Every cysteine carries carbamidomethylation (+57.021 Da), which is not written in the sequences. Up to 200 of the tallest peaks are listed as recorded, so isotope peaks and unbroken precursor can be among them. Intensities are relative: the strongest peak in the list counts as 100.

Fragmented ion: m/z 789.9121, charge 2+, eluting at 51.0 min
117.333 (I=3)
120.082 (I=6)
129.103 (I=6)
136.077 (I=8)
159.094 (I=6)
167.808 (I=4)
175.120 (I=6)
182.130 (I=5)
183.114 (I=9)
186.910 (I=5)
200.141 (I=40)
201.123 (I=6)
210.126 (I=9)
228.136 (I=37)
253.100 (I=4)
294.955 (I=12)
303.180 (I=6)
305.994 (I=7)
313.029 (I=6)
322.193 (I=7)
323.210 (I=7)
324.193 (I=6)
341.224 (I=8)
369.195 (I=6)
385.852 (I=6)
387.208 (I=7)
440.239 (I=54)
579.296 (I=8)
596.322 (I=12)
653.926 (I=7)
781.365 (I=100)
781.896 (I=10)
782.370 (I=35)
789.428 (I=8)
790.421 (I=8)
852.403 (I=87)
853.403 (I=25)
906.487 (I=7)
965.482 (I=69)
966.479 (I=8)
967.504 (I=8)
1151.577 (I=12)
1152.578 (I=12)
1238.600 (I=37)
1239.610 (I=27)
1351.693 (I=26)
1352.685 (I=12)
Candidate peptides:
  QVISWLAPEDHQR, 99%
Share of listed intensity explained: 82%; Backbone bonds with an ion: 9 of 12; From protein: UDP-glucuronosyltransferase 3A2 (UGT3A2, Q3SY77); Position in protein: 75-87; Species: Homo sapiens; Observed mass: 1577.810 Da
Ion assignments: immonium W 159.094; y1 175.120; int IS-H2O 183.114; a2 200.141; int IS 201.123; b2-H2O 210.126; b2 228.136; y2 303.180; b3-H2O 323.210; b3-NH3 324.193; b3 341.224; int ISW-H2O 369.195; int ISW 387.208; y3 440.239; b5-H2O 596.322; y6 781.365; y6 isotope 782.370; y7 852.403; y7 isotope 853.403; y8 965.482; y8 isotope 966.479; y9 1151.577; y9 isotope 1152.578; y10 1238.600; y10 isotope 1239.610; y11 1351.693

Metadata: The sample was sourced from Homo sapiens. Fragmentation type: HCD.